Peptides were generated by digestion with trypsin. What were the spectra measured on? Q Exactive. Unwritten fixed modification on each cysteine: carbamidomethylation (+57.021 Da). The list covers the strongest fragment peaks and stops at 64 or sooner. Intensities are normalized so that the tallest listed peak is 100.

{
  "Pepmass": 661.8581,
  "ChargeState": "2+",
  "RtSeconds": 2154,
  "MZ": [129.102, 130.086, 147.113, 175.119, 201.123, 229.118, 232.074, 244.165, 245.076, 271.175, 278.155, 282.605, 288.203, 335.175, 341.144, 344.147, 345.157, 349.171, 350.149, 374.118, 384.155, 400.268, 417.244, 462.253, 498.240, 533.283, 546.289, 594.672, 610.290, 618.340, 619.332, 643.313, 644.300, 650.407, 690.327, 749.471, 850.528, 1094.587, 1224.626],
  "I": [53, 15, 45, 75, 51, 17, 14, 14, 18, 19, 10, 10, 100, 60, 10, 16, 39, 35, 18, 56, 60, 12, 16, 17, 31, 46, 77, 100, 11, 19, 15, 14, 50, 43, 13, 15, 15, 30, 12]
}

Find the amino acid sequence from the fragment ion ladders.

Taking the precursor at m/z 661.8581 with its charge of 2+, we get a neutral mass of 1321.702 Da.

Starting from water plus a proton (19.018), the y series reads from the C-terminus:
y1 147.113: +128.095 = K
y2 244.165: +97.052 = P
y3 400.268: +156.103 = R
y5 650.407: +250.139 = maybe H + L/I; order not shown
y6 749.471: +99.064 = V
y7 850.528: +101.057 = T
y9 1094.587: +244.059 = maybe D + E; order not shown
Subtracting the last y ion from MH+: 228.12 = maybe D + L/I, or E + V; order not shown

b ions: N-terminus first, starting mass one proton (1.007):
b2 229.118: +228.111 = maybe D + L/I, or E + V, or M + P; order not shown
b3 344.147: +115.029 = D

Joining the ladders at b 344.147 and y 850.528: 129.04 = E

Reading, N- to C-terminus: [228.111 Da]DETV[250.139 Da]RPK (unresolved stretches are given as masses).

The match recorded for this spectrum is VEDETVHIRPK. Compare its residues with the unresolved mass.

228.111 Da is VE, whose residues add up to 228.111.
250.139 Da is HI, whose residues add up to 250.143.
Whole peptide: calculated 1321.699 Da, measured 1321.702.

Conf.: high, 99%
Peak labels: 374.118 (internal-EDE) | 129.102 (y1-H2O) | 201.123 (a2) | 147.113 (y1) | 650.407 (y5) | 1094.587 (y9) | 229.118 (b2) | 344.147 (b3) | 130.086 (y1-NH3) | 850.528 (y7) | 749.471 (y6) | 244.165 (y2) | 400.268 (y3)